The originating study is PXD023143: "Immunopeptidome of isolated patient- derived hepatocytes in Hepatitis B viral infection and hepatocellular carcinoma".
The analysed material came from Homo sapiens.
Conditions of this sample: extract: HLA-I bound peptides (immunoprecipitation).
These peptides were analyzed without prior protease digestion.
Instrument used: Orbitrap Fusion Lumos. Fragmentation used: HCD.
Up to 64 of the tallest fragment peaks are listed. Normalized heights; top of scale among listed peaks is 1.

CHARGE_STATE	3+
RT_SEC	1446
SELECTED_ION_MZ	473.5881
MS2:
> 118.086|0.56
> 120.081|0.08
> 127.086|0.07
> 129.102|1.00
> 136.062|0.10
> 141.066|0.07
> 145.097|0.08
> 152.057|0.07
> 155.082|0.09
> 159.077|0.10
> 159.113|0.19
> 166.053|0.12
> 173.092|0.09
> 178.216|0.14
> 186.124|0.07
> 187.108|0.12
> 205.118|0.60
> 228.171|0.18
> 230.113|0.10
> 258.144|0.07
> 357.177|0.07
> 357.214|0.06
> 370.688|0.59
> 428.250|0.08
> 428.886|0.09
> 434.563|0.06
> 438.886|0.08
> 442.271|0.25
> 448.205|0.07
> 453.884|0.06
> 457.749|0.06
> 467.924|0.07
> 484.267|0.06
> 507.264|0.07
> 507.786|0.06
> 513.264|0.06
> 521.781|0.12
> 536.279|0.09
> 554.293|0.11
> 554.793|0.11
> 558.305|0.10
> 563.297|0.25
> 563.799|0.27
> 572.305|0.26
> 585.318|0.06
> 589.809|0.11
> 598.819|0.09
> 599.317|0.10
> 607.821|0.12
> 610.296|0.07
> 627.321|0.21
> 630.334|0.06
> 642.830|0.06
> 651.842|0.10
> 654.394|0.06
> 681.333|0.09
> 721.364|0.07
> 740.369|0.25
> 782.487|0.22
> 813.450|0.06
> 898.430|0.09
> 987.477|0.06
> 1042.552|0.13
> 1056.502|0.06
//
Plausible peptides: {"VKEAKEQTGATASV": "secure"}
PTMs: none
Formula: C59H103N17O23
Precursor error: +0.8 ppm
Matched intensity: 37%
Bond coverage: 9 of 13
Protein match: Succinate--CoA ligase [ADP/GDP-forming] subunit alpha, mitochondrial (SUCLG1, P53597)
Protein's organism: Homo sapiens
Interpreted peaks: 118.086 y1 | 187.108 y2-H2O | 205.118 y2 | 228.171 b2 | 230.113 internal TGA | 258.144 y3-H2O | 357.214 b3 | 428.250 b4 | 457.749 b8^2 | 513.264 b10-NH3^2 | 521.781 b10^2 | 563.297 b11-H2O^2 | 563.799 b11-H2O^2 isotope | 572.305 b11^2 | 598.819 b12-H2O^2 | 599.317 b12-H2O^2 isotope | 607.821 b12^2 | 642.830 b13-NH3^2 | 813.450 b7 | 1042.552 b10